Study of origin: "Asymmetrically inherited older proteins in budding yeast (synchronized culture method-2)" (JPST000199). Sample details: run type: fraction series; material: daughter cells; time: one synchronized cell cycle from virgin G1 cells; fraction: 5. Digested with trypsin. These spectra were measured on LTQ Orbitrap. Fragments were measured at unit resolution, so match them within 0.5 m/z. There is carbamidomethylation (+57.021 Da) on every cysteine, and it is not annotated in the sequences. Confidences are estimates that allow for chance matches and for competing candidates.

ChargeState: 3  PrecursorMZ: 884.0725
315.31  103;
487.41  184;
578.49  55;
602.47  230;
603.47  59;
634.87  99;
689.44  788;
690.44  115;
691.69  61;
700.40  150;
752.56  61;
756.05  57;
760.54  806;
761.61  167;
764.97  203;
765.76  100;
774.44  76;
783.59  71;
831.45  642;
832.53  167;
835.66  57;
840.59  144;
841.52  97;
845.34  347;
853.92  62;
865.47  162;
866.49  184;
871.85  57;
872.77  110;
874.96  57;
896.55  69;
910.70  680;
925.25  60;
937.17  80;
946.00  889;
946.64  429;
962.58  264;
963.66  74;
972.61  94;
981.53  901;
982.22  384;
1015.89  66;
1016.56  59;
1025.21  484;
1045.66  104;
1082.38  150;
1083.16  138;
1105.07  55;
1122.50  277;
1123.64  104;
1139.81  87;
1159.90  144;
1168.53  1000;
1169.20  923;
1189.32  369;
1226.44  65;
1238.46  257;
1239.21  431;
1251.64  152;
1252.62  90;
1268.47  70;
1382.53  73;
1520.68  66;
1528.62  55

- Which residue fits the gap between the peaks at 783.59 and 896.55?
  The gap equals 112.96 and corresponds to leucine or isoleucine (L/I), which has a residue mass of 113.08.

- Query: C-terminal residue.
  Arginine [R].

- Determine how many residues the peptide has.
  Residues: 24.

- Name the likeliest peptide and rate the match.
  AKDPHAYISGDIMECMAASDNVVR 0.99

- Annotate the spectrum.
  1168.53 is y21++, 981.53 is b18++, 946.00 is b17++, 760.54 is y7, 689.44 is y6, 910.70 is b16++, 831.45 is y8, 1025.21 is b19++, 1189.32 is b22++, 845.34 is b15++, 1122.50 is y10, 962.58 is y9, 1238.46 is b23++, 602.47 is y5, 764.97 is b14++, 487.41 is y4, 761.61 is y7 13C, 832.53 is y8 13C, 1251.64 is y11, 700.40 is b13++, 1082.38 is b20++, 690.44 is y6 13C, 1123.64 is y10 13C, 315.31 is b3, 634.87 is b12++, 972.61 is b18-H2O++, 1252.62 is y11 13C, 1139.81 is b21++, 937.17 is b17-H2O++, 963.66 is y9 13C, 1382.53 is y12, 783.59 is b7, 896.55 is b8, 1226.44 is y22++, 756.05 is b14-H2O++, 578.49 is b11++

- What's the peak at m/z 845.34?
  m/z 845.34 is due to b15++, that is, the first 15 residues (AKDPHAYISGDIMEC), charge 2+.